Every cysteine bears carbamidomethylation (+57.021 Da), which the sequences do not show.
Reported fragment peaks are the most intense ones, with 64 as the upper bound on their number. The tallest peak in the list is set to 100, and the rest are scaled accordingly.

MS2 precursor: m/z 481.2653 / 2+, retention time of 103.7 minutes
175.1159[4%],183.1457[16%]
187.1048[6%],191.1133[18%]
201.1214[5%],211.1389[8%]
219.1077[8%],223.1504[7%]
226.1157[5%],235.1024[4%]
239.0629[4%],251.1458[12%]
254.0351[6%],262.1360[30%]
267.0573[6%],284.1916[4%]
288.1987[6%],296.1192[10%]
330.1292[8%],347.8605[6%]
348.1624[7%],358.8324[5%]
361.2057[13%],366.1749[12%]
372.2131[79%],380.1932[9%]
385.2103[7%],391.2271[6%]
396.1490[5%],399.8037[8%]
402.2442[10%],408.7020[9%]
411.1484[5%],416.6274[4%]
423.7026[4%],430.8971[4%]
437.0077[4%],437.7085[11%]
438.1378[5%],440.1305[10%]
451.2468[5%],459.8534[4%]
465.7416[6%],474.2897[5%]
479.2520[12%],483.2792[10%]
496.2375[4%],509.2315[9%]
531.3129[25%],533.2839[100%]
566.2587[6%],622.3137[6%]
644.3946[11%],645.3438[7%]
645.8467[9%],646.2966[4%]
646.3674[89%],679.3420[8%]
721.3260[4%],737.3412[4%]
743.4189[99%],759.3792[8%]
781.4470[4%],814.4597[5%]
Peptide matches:
1. FAPLMNIR [0.99]
Calculated mass: 960.5215 Da
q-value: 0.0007
Source protein: Major capsid protein (gp32, A9J7B7)
Residues whose order the peaks leave open: none
Fragment assignments: {"y1": 175.1159, "y2": 288.1987, "y3": 402.2442, "y4": 533.2839, "y5": 646.3674, "y6": 743.4189, "y6++": 372.2131, "y7": 814.4597}
Apparently also in the isolation window: NADVDIHLEEHLGIVDK (4+, m/z 480.00): y2 262.1360, y3 361.2057, y4 474.2897, y5 531.3129, y6 644.3946, y7 781.4470

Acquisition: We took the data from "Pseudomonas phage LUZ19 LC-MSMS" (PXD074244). The biological material was derived from Pseudomonas phage LUZ19. Proteomic characterisation of purified virions of the lytic Pseudomonas aeruginosa phage LUZ19, done alongside cryo-electron microscopy of the virion structure and cryo-electron tomography of its attachment to host cells. A single sample was analysed to identify the virion proteins. Digestion was done with trypsin. The instrument used was impact II.